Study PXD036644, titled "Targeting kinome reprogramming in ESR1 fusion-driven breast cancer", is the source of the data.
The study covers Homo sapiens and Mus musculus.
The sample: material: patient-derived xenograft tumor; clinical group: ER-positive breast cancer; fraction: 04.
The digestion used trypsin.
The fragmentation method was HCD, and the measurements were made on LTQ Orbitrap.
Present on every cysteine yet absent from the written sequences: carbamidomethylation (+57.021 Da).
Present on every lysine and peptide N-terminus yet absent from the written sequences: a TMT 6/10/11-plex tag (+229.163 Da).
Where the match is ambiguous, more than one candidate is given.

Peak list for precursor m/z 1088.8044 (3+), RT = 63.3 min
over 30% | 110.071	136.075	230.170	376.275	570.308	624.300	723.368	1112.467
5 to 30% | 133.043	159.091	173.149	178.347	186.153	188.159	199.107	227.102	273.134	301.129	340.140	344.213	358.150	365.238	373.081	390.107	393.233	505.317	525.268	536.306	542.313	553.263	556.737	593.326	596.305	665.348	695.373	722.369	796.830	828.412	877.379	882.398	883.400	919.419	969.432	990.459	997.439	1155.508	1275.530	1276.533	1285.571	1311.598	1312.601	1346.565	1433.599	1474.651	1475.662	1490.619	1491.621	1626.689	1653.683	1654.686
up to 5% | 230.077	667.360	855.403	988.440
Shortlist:
#1 YCAVCNDYASGYHYGVWSCEGCK (near certain)
Calculated monoisotopic mass: 3263.3975 Da
Bonds covered: 21 of 22
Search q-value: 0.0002
Observed mass: 3263.391 Da
Fragment matches: Imm-H 110.071 | Imm-C(cam) 133.043 | Imm-Y 136.075 | Imm-W 159.091 | internal ND 230.077 | tag ion 230.170 | internal YH-28 273.134 | internal YH 301.129 | internal GYH 358.150 | a(1) 365.238 | y(1) 376.275 | internal CND 390.107 | b(1) 393.233 | a(2) 525.268 | y(2) 536.306 | b(2) 553.263 | y(3) 593.326 | a(3) 596.305 | b(3) 624.300 | a(4) 695.373 | y(4) 722.369 | b(4) 723.368 | a(5) 855.403 | y(5) 882.398 | b(5) 883.400 | y(6) 969.432 | b(6) 997.439 | b(7) 1112.467 | y(7) 1155.508 | b(8) 1275.530 | b(8) isotope 1276.533 | y(9) 1311.598 | y(9) isotope 1312.601 | b(9) 1346.565 | b(10) 1433.599 | y(10) 1474.651 | y(10) isotope 1475.662 | b(11) 1490.619 | b(11) isotope 1491.621 | b(12) 1653.683 | b(12) isotope 1654.686